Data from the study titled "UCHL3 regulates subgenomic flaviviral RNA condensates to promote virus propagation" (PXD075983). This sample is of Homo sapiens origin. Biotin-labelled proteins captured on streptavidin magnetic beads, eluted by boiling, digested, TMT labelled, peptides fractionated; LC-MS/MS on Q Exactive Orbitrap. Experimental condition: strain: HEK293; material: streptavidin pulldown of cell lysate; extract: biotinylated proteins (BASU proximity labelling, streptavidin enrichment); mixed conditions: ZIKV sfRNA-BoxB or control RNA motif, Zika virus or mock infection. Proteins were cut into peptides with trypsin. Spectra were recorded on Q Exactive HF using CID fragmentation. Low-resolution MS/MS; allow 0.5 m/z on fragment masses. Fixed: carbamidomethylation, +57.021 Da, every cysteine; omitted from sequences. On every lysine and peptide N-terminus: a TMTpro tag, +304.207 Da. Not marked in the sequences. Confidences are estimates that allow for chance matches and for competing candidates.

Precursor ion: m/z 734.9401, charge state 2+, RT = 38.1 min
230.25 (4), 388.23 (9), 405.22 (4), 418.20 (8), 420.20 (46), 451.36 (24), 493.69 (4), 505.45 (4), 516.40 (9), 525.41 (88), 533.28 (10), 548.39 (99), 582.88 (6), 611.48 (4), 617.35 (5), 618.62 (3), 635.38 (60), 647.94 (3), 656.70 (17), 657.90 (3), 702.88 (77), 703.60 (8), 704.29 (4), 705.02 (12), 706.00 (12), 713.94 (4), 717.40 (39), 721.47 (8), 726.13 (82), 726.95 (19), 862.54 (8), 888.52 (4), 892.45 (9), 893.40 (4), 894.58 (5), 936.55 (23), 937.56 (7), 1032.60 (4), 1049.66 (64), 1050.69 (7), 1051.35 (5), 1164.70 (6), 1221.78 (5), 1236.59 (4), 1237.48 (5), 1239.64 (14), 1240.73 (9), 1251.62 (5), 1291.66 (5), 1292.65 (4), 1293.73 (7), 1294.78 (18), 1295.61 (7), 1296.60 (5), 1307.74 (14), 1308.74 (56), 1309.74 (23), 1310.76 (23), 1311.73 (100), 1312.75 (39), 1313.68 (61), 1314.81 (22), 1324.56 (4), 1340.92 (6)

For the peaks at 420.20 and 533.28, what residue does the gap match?
The two peaks differ by 113.08; this matches leucine or isoleucine (L/I), residue mass 113.08.

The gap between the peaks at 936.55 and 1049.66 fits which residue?
The match is leucine or isoleucine (L/I): gap 113.11, residue mass 113.08.

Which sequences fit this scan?
DISQNKR (90%)

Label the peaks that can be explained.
[(525.41, "y6²⁺"), (726.13, "precursor-H2O²⁺"), (1049.66, "y6"), (420.20, "b1"), (936.55, "y5"), (1294.78, "b6"), (533.28, "b2"), (516.40, "y6-H2O²⁺"), (721.47, "y3"), (862.54, "b5"), (1050.69, "y6 isotope"), (1295.61, "b6 isotope"), (937.56, "y5 isotope"), (1032.60, "y6-NH3"), (505.45, "a2")]